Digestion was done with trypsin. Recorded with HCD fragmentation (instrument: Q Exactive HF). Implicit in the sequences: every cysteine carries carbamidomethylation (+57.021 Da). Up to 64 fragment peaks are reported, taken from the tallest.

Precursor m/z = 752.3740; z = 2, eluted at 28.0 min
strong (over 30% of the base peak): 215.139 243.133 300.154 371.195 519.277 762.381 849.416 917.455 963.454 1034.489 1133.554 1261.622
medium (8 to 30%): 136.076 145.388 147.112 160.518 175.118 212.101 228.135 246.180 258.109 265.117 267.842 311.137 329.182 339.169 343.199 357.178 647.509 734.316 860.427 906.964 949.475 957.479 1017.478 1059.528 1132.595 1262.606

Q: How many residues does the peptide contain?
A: 15 residues long.

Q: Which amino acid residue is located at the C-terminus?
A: K = lysine.

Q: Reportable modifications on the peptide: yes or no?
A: No modification to report.

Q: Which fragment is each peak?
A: y_1+ (147.112), y_2+ (246.180), y_5+ (519.277), y_7+ (762.381), y_8+ (849.416), y_9+ (963.454), y_10+ (1034.489), y_11+ (1133.554), y_13+ (1261.622), b_2+ (243.133), b_3+ (300.154), b_4+ (371.195), y_3-H2O+ (343.199), y_10-NH3+ (1017.478), a_2+ (215.139), internal-GAV (228.135), internal-EGA (258.109), internal-EGAV (357.178)

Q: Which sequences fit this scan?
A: IEGAVANSGWTGDVK (prob. 99%)